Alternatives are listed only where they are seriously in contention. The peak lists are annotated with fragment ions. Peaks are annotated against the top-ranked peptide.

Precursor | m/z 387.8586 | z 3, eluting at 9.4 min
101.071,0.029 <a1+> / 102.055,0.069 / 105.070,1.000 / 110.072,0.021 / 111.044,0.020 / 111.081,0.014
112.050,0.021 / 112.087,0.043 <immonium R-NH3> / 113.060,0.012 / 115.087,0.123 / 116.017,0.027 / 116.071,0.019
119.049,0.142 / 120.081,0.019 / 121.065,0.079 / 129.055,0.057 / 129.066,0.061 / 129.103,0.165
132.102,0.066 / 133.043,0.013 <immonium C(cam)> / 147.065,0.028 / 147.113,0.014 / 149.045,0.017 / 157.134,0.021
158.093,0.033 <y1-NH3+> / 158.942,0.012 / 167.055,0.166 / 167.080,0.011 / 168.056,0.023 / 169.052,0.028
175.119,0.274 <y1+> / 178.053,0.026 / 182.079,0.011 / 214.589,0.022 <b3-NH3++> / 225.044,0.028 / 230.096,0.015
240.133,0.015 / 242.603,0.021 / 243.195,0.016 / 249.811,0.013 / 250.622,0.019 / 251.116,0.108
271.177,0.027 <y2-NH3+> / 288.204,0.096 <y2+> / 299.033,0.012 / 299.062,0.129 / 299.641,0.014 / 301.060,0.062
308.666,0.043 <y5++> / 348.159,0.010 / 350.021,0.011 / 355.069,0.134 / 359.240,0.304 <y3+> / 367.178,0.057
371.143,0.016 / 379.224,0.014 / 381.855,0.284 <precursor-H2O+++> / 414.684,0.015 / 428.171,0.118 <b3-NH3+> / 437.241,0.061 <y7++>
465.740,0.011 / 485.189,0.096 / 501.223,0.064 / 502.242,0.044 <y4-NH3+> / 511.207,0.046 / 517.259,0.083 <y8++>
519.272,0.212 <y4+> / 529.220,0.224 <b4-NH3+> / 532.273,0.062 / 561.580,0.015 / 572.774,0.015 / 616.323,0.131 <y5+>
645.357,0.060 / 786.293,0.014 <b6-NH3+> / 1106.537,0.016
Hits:
  QC[+57.0215]RTPC[+57.0215]ALR: 0.99
Modifications: carbamidomethylation on C2 and carbamidomethylation on C6
Theoretical neutral mass: 1160.5543 Da
Mass error: -0.3 ppm
Cleavages seen: 7 of 8
Taxon: Homo sapiens
Neutral mass: 1160.554 Da
Residues whose order the peaks leave open: R3-T4

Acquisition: The sample derives from Homo sapiens. Sample conditions: material: ejaculated spermatozoa. The peptides come from proteins digested with trypsin. For these spectra the fragmentation method was HCD.